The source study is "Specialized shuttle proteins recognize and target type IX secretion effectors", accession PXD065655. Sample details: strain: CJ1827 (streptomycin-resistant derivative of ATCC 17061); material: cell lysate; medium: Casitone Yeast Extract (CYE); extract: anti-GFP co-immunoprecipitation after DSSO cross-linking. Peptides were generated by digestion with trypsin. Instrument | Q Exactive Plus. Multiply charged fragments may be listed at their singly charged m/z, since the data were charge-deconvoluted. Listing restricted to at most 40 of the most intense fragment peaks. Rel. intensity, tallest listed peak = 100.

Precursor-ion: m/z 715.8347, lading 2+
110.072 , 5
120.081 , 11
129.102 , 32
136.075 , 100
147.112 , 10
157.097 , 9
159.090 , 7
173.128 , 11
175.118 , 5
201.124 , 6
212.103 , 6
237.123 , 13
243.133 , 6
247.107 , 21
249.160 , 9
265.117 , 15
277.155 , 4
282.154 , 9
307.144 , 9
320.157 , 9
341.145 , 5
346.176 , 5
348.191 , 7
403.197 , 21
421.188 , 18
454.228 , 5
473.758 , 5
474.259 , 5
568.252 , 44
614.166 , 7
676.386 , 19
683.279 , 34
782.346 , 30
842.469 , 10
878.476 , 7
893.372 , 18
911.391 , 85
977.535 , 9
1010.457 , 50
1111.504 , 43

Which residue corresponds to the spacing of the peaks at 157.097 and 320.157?
Spacing 163.060 -> tyrosine (Y), residue mass 163.063.

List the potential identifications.
GVYTVEVDFGGC(cam)K
Confidence in the match: very strong, 99%

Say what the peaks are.
147.112 [y1 +K] | 307.144 [y2 +C(cam)] | 421.188 [y4 +GG] | 568.252 [y5 +F] | 683.279 [y6 +D] | 782.346 [y7 +V] | 911.391 [y8 +E] | 1010.457 [y9 +V] | 1111.504 [y10 +T] | 157.097 [b2 +GV] | 320.157 [b3 +Y] | 893.372 [y8-H2O] | 403.197 [b4-H2O] | 129.102 [a2] | 173.128 [internal TV-CO] | 201.124 [internal TV] | 237.123 [internal YT-CO] | 247.107 [internal YT-H2O] | 265.117 [internal YT] | 120.081 [imm F] | 136.075 [imm Y]

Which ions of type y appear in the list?
y1, y2, y4, y5, y6, y7, y8, y9 and y10.

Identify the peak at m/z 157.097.
m/z 157.097: b2, the first 2 residues (GV), charge 1+.